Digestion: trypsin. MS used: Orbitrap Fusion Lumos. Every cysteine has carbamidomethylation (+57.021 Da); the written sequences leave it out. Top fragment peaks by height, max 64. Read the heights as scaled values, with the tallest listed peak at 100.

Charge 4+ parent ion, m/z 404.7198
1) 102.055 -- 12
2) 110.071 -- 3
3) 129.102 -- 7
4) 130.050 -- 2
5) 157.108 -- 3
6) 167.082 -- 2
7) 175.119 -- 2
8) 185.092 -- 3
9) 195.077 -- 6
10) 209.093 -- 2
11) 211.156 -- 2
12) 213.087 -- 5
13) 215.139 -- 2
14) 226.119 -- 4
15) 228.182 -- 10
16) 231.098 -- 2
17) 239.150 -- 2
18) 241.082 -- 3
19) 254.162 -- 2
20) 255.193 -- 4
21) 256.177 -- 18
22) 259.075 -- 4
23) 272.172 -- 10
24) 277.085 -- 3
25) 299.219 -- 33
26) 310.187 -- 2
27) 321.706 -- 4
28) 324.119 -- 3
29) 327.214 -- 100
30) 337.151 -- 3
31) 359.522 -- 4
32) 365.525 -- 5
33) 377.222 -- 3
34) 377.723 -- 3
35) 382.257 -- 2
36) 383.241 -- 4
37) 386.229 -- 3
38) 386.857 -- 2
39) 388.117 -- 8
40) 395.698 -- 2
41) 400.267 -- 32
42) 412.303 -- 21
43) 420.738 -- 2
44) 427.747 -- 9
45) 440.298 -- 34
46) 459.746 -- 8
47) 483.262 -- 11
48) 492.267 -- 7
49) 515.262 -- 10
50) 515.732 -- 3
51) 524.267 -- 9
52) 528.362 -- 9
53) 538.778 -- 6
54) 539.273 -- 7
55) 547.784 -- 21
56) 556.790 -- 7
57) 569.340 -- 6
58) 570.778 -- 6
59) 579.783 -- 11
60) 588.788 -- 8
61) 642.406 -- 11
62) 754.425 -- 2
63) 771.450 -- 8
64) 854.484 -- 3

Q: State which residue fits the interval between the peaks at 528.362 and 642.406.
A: Observed 114.044, residue mass 114.043, matched to asparagine (N).

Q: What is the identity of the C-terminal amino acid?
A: Lysine, i.e. K.

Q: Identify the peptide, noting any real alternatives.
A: RVALEEM[Oxidation]ENKPRK
Probability correct: 99%
Competing matches: nothing close

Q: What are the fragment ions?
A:
b3: 327.21
b4: 440.30
a3: 299.22
y3: 400.27
a4: 412.30
b2: 256.18
immonium E: 102.06
y5: 642.41
y9-H2O^2: 579.78
a2: 228.18
y8-H2O^2: 515.26
y8^2: 524.27
y7-CH4SO^2: 427.75
y4: 528.36
y9^2: 588.79
y7^2: 459.75
y6: 771.45
y9-CH4SO^2: 556.79
y1-H2O: 129.10
y8-CH4SO^2: 492.27
b5: 569.34
int. EM[Oxidation]-H2O: 259.08
y3-NH3: 383.24
y5^2: 321.71
y7-CH4SO: 854.48
y6-H2O^2: 377.22
int. EM[Oxidation]: 277.09
y6^2: 386.23
y3-H2O: 382.26
b3-NH3: 310.19
int. PR: 254.16
y6-NH3: 754.43
b2-NH3: 239.15

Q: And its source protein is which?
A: E3 ubiquitin-protein ligase UBR4 (UBR4, Q5T4S7), residues 4861 to 4873.

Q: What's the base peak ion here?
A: Peak at m/z 327.214, assigned b3: the first 3 residues (RVA), charge 1+.

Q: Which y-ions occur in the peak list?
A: y3, y4, y5, y6, y7, y8 and y9.